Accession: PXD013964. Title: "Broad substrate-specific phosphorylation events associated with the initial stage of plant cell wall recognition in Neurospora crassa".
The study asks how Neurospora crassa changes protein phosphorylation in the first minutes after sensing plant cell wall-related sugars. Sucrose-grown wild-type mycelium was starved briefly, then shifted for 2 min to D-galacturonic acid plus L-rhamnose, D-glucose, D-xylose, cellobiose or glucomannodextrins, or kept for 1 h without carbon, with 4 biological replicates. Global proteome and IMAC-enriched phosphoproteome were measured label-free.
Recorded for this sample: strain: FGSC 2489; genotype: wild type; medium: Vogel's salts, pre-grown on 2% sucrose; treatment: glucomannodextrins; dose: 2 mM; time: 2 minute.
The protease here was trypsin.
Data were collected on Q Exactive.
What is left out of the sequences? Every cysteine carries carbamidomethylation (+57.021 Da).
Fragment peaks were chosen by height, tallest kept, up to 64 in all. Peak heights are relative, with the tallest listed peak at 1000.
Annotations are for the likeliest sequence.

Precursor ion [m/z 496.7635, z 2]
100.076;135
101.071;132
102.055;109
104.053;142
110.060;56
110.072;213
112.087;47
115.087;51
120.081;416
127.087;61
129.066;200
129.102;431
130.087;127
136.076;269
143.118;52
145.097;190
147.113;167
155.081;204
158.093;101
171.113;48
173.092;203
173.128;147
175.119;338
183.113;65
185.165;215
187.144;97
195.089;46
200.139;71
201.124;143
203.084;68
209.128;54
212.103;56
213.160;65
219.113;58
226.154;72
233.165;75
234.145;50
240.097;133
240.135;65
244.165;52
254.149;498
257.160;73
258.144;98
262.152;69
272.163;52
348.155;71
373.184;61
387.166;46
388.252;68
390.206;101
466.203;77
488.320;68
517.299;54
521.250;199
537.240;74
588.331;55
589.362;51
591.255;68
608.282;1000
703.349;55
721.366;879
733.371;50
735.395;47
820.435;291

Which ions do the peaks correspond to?
imm(Q) at 101.071 | imm(M) at 104.053 | imm(R-NH3) at 112.087 | a2 at 145.097 | b2-H2O at 155.081 | y1-NH3 at 158.093 | b2 at 173.092 | internal TV-CO at 173.128 | y1 at 175.119 | internal TV-H2O at 183.113 | internal VL-CO at 185.165 | internal TV at 201.124 | internal VL at 213.160 | a3 at 244.165 | b3-H2O at 254.149 | y2 at 262.152 | b3 at 272.163 | y3-NH3 at 373.184 | y3 at 390.206 | y4 at 521.250 | y5-NH3 at 591.255 | y5 at 608.282 | y6-H2O at 703.349 | y6 at 721.366 | y7 at 820.435

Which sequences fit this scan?
ATVLSMQSR, 0.99